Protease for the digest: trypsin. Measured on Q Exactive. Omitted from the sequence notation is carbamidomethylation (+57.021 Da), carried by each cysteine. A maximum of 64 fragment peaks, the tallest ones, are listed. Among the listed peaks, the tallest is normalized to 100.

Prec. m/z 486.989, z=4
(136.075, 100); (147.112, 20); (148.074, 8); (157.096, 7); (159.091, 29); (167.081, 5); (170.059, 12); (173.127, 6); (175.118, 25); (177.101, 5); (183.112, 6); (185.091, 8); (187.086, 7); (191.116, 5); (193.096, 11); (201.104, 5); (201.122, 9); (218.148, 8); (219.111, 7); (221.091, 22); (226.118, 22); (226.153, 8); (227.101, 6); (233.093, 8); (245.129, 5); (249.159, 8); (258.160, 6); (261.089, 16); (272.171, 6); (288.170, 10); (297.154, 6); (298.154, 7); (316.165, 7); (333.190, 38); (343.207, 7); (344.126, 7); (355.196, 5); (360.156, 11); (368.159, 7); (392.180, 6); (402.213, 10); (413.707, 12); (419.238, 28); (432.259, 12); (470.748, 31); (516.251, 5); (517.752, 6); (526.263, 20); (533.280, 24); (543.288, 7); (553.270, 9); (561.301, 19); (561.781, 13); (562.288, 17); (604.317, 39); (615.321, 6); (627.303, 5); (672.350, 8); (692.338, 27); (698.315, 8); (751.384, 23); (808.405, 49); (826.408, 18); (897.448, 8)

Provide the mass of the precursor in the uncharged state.
1943.927 Da, found by subtracting 1.00728 from the m/z and multiplying the difference by 4.

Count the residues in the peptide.
Peptide length = 16 residues.

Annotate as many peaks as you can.
147.112,y1
159.091,imm(W)
226.153,b2
297.154,int(PQA)
316.165,y2-NH3
333.190,y2
344.126,int(PMD)
355.196,b3
360.156,int(MEV)
413.707,b7²⁺
432.259,y3
517.752,b9-NH3²⁺
526.263,b9²⁺
543.288,y4-H2O
553.270,b10-NH3²⁺
561.301,y4
561.781,b10²⁺
627.303,b11²⁺
692.338,y5
698.315,int(PEKPMD)
808.405,b7-H2O
826.408,b7

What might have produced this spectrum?
KPEKPMDPQAMMEVWK
Probability correct: 0.99
Could also be: none